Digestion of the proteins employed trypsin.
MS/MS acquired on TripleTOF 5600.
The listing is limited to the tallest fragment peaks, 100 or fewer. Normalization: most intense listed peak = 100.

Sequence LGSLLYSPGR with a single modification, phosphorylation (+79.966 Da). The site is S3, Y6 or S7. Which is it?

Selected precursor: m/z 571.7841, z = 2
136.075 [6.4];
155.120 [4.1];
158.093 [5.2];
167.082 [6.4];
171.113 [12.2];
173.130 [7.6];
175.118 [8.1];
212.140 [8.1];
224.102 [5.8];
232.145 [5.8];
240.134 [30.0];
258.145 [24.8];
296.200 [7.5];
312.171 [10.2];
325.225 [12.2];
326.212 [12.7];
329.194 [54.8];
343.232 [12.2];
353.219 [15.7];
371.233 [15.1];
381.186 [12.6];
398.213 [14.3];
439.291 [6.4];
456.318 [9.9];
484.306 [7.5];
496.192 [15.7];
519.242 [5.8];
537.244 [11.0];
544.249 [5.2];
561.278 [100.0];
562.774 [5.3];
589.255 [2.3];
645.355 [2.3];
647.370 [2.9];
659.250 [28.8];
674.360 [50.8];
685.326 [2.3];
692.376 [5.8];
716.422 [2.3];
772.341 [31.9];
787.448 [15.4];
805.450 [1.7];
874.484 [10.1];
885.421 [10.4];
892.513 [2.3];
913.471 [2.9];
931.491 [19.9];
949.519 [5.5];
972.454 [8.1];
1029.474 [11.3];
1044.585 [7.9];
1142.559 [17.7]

The location is S7: LGSLLYS[Phospho]PGR. The observation of y4 at 496.192 and b6 at 647.370 is consistent with S7 and inconsistent with Y6. Ion evidence (b3 at 258.145, y5 at 659.250 and y6 at 772.341) fits S7, not S3.

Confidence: 0.99
Peak identities: 561.278 -> y5-H3PO4, 329.194 -> y3, 674.360 -> y6-H3PO4, 772.341 -> y6, 240.134 -> b3-H2O, 659.250 -> y5, 258.145 -> b3, 931.491 -> y9-H3PO4, 1142.559 -> precursor, 496.192 -> y4, 353.219 -> b4-H2O, 787.448 -> y7-H3PO4, 371.233 -> b4, 398.213 -> y4-H3PO4, 171.113 -> b2, 343.232 -> a4, 1029.474 -> y9, 885.421 -> y7, 312.171 -> y3-NH3, 874.484 -> y8-H3PO4, 456.318 -> a5, 175.118 -> y1, 972.454 -> y8, 484.306 -> b5, 136.075 -> imm Y, 562.774 -> precursor-H2O^2, 158.093 -> y1-NH3, 647.370 -> b6